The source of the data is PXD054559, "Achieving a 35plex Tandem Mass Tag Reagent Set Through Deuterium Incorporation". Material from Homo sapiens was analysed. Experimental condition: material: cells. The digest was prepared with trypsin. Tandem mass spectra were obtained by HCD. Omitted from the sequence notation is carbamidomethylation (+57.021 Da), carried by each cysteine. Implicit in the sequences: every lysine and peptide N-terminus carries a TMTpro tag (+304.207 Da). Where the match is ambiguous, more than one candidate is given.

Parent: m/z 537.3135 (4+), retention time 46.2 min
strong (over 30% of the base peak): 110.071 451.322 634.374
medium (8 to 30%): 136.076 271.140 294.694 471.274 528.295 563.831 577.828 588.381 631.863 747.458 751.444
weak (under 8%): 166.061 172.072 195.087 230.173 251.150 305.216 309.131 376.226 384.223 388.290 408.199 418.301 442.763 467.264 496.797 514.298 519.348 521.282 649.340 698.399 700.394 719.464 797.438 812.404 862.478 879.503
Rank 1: LTDIHGNVLQYHK (very high)
Molecular formula: C85[13C]14H158N22[15N]4O26; Precursor error: +2.7 ppm; Intensity explained: 91%; Protein match: 3'(2'),5'-bisphosphate nucleotidase 1 (BPNT1, O95861); Species: Homo sapiens; Neutral mass: 2145.225 Da; Residues whose order the peaks leave open: none
Ions assigned: 110.071 (H immonium), 634.374 (b3), 451.322 (y1), 528.295 (b7^2+), 588.381 (y2), 747.458 (b4), 136.076 (Y immonium), 577.828 (b8^2+), 294.694 (y2^2+), 751.444 (y3), 271.140 (int GNV), 471.274 (b6^2+), 631.863 (y8^2+), 467.264 (y9^3+), 305.216 (cleaved tag), 172.072 (int GN), 418.301 (b1), 442.763 (b5^2+), 251.150 (y3^3+), 195.087 (int HG), 408.199 (int HGNV), 376.226 (y3^2+), 719.464 (a4), 309.131 (int HGN), 862.478 (y4-NH3), 700.394 (y9^2+), 496.797 (y5^2+), 879.503 (y4), 519.348 (b2), 698.399 (b10^2+), 384.223 (int GNVL)